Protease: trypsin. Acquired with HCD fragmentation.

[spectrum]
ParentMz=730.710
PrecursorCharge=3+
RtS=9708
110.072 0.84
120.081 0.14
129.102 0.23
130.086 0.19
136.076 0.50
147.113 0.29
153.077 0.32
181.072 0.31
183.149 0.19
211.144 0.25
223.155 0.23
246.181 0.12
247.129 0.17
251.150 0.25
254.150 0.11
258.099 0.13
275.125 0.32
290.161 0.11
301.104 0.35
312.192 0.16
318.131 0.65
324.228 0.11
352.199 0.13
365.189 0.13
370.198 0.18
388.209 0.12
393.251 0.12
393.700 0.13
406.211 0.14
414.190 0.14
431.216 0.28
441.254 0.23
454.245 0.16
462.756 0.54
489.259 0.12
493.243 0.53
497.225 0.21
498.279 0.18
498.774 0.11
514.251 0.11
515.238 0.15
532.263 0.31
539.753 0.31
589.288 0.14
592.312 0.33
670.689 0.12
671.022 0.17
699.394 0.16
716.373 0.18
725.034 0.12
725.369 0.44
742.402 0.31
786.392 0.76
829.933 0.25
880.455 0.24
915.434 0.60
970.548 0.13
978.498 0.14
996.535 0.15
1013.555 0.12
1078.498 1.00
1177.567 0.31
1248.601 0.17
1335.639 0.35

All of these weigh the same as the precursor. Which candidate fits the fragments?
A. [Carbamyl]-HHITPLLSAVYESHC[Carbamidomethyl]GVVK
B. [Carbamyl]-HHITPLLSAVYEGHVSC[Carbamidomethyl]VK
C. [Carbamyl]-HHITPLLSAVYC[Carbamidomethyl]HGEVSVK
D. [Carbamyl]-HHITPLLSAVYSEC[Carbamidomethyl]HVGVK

Candidate B.

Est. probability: 0.99
What each peak is: 147.113 is y(1); 246.181 is y(2); 406.211 is y(3); 493.243 is y(4); 592.312 is y(5); 365.189 is y(6)(2+); 786.392 is y(7); 393.700 is y(7)(2+); 915.434 is y(8); 1078.498 is y(9); 539.753 is y(9)(2+); 1177.567 is y(10); 589.288 is y(10)(2+); 1248.601 is y(11); 1335.639 is y(12); 829.933 is y(15)(2+); 880.455 is y(16)(2+); 670.689 is y(18)(3+); 181.072 is b(1); 318.131 is b(2); 431.216 is b(3); 532.263 is b(4); 742.402 is b(6); 1013.555 is b(9); 129.102 is y(1)-18; 130.086 is y(1)-17; 514.251 is b(4)-18; 462.756 is b(8)-18(2+); 498.279 is b(9)-18(2+); 153.077 is a(1); 725.034 is precursor-17(3+); 183.149 is int. PL-28; 211.144 is int. PL; 223.155 is int. HI-28; 251.150 is int. HI; 312.192 is int. ITP; 324.228 is int. PLL; 352.199 is int. HIT; 110.072 is immonium H; 136.076 is immonium Y; 671.022 is y(18)(3+) isotope